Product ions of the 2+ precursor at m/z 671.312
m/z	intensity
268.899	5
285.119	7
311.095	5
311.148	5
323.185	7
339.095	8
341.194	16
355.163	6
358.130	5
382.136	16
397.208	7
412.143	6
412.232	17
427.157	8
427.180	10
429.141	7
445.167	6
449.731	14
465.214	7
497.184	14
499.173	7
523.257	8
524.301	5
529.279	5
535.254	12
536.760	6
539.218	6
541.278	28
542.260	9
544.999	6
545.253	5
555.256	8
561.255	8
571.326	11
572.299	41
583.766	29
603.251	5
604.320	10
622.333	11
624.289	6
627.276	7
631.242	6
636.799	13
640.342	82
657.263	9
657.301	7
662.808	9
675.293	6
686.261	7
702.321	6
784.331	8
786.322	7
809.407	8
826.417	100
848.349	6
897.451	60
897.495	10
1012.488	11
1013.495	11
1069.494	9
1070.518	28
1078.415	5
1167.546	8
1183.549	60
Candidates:
#1 ASNGDAWVEAHGK	secure
PTMs: none; Intensity explained: 58%; From protein: Stress-70 protein, mitochondrial (HSPA9, P38646); Position in protein: 147-159; Species: Homo sapiens; Neutral mass: 1340.609 Da
Marked peaks: {"y3-H2O": 323.19, "y3": 341.19, "y4": 412.23, "b5-H2O": 427.16, "b5": 445.17, "b6-NH3": 499.17, "y5-H2O": 523.26, "y10 2+": 535.25, "y5": 541.28, "y11-NH3 2+": 583.77, "y6-H2O": 622.33, "y12-NH3 2+": 627.28, "y6": 640.34, "prec-NH3 2+": 662.81, "b8-NH3": 784.33, "y7-NH3": 809.41, "y7": 826.42, "y8": 897.45, "y9": 1012.49, "y9 iso1": 1013.50, "y10": 1069.49, "y11": 1183.55}

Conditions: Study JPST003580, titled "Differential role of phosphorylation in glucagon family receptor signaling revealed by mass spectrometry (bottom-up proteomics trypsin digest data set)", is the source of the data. The origin of the sample is Homo sapiens. Sample conditions: strain: FreeStyle 293-F; material: cells; treatment: biotinylated GCGR agonist; dose: 1 µM; time: 10 min. Proteolysis: trypsin.